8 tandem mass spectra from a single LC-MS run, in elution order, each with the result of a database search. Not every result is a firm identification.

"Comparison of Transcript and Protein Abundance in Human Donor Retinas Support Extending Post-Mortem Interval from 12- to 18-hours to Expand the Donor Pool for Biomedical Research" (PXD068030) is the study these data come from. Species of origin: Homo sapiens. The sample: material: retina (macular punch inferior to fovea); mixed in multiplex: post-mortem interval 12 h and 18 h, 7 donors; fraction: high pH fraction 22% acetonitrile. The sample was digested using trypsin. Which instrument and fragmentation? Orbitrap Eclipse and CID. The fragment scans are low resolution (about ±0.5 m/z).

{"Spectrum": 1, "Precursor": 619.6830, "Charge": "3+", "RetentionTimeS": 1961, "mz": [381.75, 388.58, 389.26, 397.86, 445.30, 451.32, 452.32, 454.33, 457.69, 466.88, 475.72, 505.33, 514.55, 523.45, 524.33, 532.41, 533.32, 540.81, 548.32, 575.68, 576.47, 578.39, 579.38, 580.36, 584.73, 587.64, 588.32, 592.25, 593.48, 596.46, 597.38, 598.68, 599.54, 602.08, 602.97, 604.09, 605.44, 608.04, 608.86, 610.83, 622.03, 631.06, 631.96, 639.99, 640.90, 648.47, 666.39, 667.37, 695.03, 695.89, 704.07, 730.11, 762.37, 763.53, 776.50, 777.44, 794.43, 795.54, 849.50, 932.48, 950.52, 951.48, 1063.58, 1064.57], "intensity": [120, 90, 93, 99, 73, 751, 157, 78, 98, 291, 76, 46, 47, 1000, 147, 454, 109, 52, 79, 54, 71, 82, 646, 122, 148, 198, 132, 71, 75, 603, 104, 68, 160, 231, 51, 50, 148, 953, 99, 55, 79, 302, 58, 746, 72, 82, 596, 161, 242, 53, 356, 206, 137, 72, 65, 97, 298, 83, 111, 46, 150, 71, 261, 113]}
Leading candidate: [+304.2071]-NR[+0.9840]DASTLQSQK[+304.2071] - 60%; alternatively [+304.2071]-N[+0.9840]RDASTLQSQK[+304.2071] - 35%
The site of the modification is ambiguous.
Precursor neutral mass: 1856.027 Da
Marked peaks for the leading candidate:
- 451.32: y1
- 579.38: y2
- 666.39: y3
- 794.43: y4
- 397.86: y4++
- 454.33: y5++
- 576.47: b2
- 762.37: b4
- 381.75: b4++
- 849.50: b5
- 950.52: b6
- 475.72: b6++
- 1063.58: b7
- 532.41: b7++
- 596.46: b8++
- 639.99: b9++
- 704.07: b10++
- 776.50: y4-H2O
- 777.44: y4-NH3
- 445.30: y5-H2O++
- 932.48: b6-H2O
- 466.88: b6-H2O++
- 523.45: b7-H2O++
- 631.06: b9-H2O++
- 695.03: b10-H2O++
- 452.32: y1 13C
- 580.36: y2 13C
- 667.37: y3 13C
- 763.53: b4 13C
- 795.54: y4 13C
- 951.48: b6 13C
- 1064.57: b7 13C

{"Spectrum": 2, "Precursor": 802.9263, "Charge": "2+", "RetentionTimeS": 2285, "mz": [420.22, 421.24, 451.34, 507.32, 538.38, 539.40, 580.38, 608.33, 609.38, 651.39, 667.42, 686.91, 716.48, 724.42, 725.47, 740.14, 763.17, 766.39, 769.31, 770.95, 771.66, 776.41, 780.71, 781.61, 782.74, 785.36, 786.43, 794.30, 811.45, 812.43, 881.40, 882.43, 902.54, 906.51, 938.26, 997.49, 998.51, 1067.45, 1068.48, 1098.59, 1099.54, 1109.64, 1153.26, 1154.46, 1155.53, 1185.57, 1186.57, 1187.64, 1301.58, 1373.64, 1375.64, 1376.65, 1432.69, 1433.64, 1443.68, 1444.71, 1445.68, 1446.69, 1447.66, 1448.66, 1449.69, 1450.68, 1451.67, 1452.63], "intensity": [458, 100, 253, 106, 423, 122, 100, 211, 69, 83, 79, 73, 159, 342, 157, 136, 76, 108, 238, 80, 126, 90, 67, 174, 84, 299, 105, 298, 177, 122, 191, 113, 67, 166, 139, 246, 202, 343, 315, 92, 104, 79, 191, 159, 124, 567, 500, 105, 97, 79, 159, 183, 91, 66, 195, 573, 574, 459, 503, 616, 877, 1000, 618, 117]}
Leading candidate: [+304.2071]-N[+0.9840]STWSGESK[+304.2071] - 99%
Cleavages seen: 8 of 8 | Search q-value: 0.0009 | Precursor neutral mass: 1603.838 Da | Order not shown by the fragments: none
Marked peaks:
- 451.34: y1
- 538.38: y2
- 667.42: y3
- 724.42: y4
- 811.45: y5
- 997.49: y6
- 1098.59: y7
- 1185.57: y8
- 420.22: b1
- 507.32: b2
- 608.33: b3
- 881.40: b5
- 1067.45: b7
- 776.41: b4-H2O
- 580.38: a3
- 766.39: a4
- 421.24: b1 13C
- 539.40: y2 13C
- 609.38: b3 13C
- 725.47: y4 13C
- 882.43: b5 13C
- 1186.57: y8 13C

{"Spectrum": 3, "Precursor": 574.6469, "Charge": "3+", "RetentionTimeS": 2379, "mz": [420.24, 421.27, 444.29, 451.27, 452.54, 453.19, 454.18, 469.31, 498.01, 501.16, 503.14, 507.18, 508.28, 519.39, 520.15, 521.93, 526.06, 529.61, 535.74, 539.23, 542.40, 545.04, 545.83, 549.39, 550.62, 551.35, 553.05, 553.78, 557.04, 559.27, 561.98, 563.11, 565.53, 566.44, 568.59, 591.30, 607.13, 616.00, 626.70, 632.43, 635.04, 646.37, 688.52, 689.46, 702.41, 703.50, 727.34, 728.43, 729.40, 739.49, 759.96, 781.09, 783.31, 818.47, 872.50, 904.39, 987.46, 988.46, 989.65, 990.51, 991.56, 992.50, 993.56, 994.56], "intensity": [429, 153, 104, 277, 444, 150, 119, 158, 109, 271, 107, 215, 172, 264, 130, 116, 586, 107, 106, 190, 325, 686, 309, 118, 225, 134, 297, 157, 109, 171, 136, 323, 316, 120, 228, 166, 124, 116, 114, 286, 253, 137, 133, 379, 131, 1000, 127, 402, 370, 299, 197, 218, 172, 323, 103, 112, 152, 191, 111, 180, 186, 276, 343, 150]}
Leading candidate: [+304.2071]-LTIGEGQQHHLGGA - 99%
Cleavages seen: 9 of 13 | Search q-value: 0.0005 | Precursor neutral mass: 1720.919 Da | Peptide ends: one end was not made by the enzyme | Order not shown by the fragments: L1-T2, G6-Q8, G13-A14
Marked peaks:
- 591.30: y6
- 904.39: y9
- 452.54: y9++
- 519.39: b2
- 632.43: b3
- 689.46: b4
- 818.47: b5
- 635.04: b9++
- 703.50: b10++
- 759.96: b11++
- 526.06: b12+++

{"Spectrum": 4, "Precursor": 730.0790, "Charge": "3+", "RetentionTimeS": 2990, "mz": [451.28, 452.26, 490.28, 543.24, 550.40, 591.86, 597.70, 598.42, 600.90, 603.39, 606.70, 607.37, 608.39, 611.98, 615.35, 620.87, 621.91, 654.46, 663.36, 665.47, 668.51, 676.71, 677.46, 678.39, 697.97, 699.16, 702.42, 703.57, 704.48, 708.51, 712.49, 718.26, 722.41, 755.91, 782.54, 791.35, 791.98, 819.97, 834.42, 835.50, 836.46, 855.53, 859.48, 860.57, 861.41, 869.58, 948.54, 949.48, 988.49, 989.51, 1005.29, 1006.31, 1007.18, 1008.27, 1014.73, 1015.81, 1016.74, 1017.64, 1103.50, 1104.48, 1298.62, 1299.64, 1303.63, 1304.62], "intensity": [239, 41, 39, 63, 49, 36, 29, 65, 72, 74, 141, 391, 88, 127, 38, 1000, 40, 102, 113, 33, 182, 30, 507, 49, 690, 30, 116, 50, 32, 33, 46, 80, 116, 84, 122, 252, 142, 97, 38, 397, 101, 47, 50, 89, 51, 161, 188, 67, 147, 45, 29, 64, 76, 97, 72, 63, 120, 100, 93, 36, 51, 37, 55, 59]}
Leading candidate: [+304.2071]-NALQQEN[+0.9840]HIIDGVK[+304.2071] - 98%
Cleavages seen: 11 of 13 | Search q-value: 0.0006 | Precursor neutral mass: 2187.215 Da | Order not shown by the fragments: N1-A2
Marked peaks:
- 451.28: y1
- 550.40: y2
- 607.37: y3
- 722.41: y4
- 835.50: y5
- 948.54: y6
- 600.90: y8++
- 665.47: y9++
- 490.28: b2
- 603.39: b3
- 859.48: b5
- 988.49: b6
- 1103.50: b7
- 620.87: b8++
- 677.46: b9++
- 791.35: b11++
- 819.97: b12++
- 869.58: b13++
- 611.98: b8-H2O++
- 668.51: b9-H2O++
- 782.54: b11-H2O++
- 860.57: b13-H2O++
- 452.26: y1 13C
- 608.39: y3 13C
- 836.46: y5 13C
- 949.48: y6 13C
- 989.51: b6 13C
- 1104.48: b7 13C

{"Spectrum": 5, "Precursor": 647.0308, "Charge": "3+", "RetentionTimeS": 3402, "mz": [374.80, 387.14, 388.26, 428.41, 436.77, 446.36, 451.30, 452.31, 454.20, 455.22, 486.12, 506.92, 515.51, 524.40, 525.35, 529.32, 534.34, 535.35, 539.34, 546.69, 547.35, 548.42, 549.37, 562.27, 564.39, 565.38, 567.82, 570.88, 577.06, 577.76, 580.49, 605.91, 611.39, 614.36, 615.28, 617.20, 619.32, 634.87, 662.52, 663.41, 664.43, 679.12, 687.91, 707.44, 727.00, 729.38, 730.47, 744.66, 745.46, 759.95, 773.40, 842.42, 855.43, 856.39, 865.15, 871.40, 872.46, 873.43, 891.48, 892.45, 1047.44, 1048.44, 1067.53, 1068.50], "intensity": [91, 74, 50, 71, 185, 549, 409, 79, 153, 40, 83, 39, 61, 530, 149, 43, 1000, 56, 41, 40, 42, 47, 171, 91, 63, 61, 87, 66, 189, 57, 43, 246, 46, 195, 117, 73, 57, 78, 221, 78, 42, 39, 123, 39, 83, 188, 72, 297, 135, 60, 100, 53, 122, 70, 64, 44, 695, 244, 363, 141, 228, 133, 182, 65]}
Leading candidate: [+304.2071]-QGPDAVPGALDYK[+304.2071] - 99%
Cleavages seen: 8 of 12 | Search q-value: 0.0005 | Precursor neutral mass: 1938.071 Da | Peptide ends: one end was not made by the enzyme | Order not shown by the fragments: Q1-D4, G8-A9
Marked peaks:
- 451.30: y1
- 614.36: y2
- 729.38: y3
- 842.42: y4
- 486.12: y6++
- 1067.53: y7
- 534.34: y7++
- 619.32: y9++
- 773.40: b5
- 872.46: b6
- 436.77: b6++
- 549.37: b9++
- 605.91: b10++
- 855.43: b6-NH3
- 452.31: y1 13C
- 730.47: y3 13C
- 856.39: b6-NH3 13C
- 873.43: b6 13C
- 1068.50: y7 13C

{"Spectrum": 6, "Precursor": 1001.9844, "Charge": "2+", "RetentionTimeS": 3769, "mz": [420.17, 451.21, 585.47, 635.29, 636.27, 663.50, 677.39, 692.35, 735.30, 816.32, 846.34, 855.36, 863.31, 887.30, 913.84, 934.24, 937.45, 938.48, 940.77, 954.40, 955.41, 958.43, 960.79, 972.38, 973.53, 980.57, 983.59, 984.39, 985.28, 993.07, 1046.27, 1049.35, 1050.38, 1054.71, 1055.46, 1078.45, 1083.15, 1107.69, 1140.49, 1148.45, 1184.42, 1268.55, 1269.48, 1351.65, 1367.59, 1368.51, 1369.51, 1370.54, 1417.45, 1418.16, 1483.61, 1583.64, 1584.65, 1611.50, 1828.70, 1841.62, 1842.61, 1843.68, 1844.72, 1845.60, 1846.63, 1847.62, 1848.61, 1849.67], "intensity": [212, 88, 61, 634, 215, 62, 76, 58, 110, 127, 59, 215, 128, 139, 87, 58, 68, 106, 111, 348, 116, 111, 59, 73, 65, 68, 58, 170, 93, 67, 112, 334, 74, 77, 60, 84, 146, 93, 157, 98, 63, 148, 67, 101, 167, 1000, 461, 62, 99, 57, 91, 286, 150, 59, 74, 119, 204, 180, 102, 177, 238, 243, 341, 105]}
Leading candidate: [+304.2071]-SQDGYVWQVTDMNR - 99%
Cleavages seen: 11 of 13 | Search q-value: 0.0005 | Precursor neutral mass: 2001.954 Da | Peptide ends: one end was not made by the enzyme | Order not shown by the fragments: T10-D11, M12-N13
Marked peaks:
- 420.17: y3
- 735.30: y6
- 863.31: y7
- 1049.35: y8
- 1148.45: y9
- 1368.51: y11
- 1483.61: y12
- 1611.50: y13
- 635.29: b3
- 692.35: b4
- 855.36: b5
- 954.40: b6
- 1140.49: b7
- 1268.55: b8
- 1367.59: b9
- 1583.64: b11
- 1828.70: b13
- 846.34: y7-NH3
- 937.45: b6-NH3
- 993.07: precursor-H2O++
- 955.41: b6 13C
- 1050.38: y8 13C
- 1269.48: b8 13C
- 1369.51: y11 13C
- 1584.65: b11 13C

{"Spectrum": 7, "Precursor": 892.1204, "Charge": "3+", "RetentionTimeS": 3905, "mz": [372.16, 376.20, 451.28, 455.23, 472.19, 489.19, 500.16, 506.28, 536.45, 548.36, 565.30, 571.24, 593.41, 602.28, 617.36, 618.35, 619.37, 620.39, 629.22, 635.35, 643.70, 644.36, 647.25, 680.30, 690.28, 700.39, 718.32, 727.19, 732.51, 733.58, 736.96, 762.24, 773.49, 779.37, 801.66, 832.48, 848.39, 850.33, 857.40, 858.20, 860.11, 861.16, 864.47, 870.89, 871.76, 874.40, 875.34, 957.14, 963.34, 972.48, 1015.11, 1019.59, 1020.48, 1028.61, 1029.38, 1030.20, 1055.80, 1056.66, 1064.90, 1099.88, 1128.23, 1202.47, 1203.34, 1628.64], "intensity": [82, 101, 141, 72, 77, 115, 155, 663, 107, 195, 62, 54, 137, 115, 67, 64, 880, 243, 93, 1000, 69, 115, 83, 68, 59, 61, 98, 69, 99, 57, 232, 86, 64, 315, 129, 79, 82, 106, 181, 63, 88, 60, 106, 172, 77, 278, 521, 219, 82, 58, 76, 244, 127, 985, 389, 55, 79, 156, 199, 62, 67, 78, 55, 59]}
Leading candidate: C[+57.0215]SATGSPTPTLEWTGGPGGQLPAK[+304.2071] - 99%
Cleavages seen: 9 of 23 | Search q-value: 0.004 | Precursor neutral mass: 2673.339 Da | Order not shown by the fragments: C1-T4, S6-T8, P9-L11, W13-G16, P17-Q20, P22-A23
Marked peaks:
- 451.28: y1
- 619.37: y3
- 732.51: y4
- 536.45: y8++
- 736.96: y12++
- 801.66: y13++
- 957.14: y16++
- 1099.88: y19++
- 1128.23: y20++
- 762.24: b8
- 1202.47: b12
- 1028.61: b21++
- 1019.59: b21-H2O++
- 620.39: y3 13C
- 733.58: y4 13C
- 1203.34: b12 13C

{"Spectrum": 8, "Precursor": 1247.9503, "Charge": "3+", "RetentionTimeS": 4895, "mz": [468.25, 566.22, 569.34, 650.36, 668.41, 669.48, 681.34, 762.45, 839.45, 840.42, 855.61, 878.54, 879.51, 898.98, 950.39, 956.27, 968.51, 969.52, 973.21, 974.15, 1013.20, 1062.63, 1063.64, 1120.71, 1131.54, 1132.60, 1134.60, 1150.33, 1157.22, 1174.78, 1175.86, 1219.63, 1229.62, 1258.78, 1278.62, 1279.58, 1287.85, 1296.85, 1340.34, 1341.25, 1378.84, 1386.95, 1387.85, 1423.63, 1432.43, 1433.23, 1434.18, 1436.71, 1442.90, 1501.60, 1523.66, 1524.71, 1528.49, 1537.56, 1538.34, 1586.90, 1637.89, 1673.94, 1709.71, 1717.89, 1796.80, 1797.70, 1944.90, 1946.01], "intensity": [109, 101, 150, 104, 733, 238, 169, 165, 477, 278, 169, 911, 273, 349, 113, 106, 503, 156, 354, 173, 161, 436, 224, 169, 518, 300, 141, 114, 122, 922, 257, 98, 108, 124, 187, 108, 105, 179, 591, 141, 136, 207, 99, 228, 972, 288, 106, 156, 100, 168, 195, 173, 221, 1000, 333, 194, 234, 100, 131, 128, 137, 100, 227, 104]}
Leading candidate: [+304.2071]-YTVPLPSPVQDSENLSGESGTFYEGTDDK[+304.2071] isolated at M+1 - 98%
Cleavages seen: 17 of 28 | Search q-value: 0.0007 | Precursor neutral mass: 3740.829 Da (M+1 peak) | Order not shown by the fragments: P4-L5, P6-S7, P8-V9, Q10-D11, S12-E13, N14-L15, G17-E18, G20-T21, G25-T26, D27-K29
Marked peaks:
- 681.34: y3
- 839.45: y5
- 968.51: y6
- 1131.54: y7
- 1278.62: y8
- 1436.71: y10
- 1523.66: y11
- 762.45: y11++
- 1709.71: y13
- 855.61: y13++
- 1796.80: y14
- 898.98: y14++
- 1120.71: y18++
- 1340.34: y22++
- 1432.43: y24++
- 1537.56: y26++
- 1586.90: y27++
- 468.25: b1
- 569.34: b2
- 668.41: b3
- 878.54: b5
- 1062.63: b7
- 1258.78: b9
- 1717.89: b13
- 1944.90: b15
- 973.21: b15++
- 950.39: y6-H2O
- 650.36: b3-H2O
- 1296.85: b22-H2O++
- 1442.90: b24-H2O++
- 566.22: y2 or y7++
- 1386.95: b10 or b23++
- 669.48: b3 13C
- 840.42: y5 13C
- 879.51: b5 13C
- 969.52: y6 13C
- 1063.64: b7 13C
- 1132.60: y7 13C
- 1279.58: y8 13C
- 1524.71: y11 13C
- 1797.70: y14 13C
- 1946.01: b15 13C